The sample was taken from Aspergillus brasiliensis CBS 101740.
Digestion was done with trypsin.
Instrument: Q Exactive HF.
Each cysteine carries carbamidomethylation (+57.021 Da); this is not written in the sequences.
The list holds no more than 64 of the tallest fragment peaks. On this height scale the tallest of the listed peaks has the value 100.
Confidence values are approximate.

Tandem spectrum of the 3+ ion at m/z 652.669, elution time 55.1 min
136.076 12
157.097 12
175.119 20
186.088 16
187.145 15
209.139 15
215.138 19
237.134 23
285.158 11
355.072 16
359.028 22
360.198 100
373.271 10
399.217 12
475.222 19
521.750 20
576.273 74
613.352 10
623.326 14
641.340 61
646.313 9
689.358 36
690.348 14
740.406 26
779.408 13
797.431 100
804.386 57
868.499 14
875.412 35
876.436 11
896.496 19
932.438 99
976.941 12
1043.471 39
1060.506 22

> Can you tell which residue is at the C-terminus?
Arginine, i.e. R.

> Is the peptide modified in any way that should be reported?
No, nothing to report.

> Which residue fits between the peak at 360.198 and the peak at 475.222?
Gap of 115.024 observed, consistent with residue mass 115.027 for aspartate (D).

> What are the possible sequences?
HVGFSLVGVQGADITDGQR (prob. 99%)

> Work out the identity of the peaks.
157.10: internal-VG, 175.12: y1, 186.09: internal-QG, 187.15: internal-IT-CO, 209.14: a2, 215.14: internal-IT, 237.13: b2, 360.20: y3, 399.22: b8++, 475.22: y4, 521.75: y10-H2O++, 576.27: y5, 623.33: b6-H2O, 641.34: b6, 689.36: y6, 740.41: b7, 779.41: b8-H2O, 797.43: b8, 804.39: y7, 868.50: a9, 875.41: y8, 896.50: b9, 932.44: y9, 1043.47: y10-NH3, 1060.51: y10

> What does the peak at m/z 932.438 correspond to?
It is y9 at m/z 932.438: the last 9 residues (GADITDGQR), charge 1+.

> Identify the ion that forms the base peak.
m/z 797.431 corresponds to b8, i.e. the first 8 residues (HVGFSLVG), charge 1+.

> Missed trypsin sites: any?
No missed sites.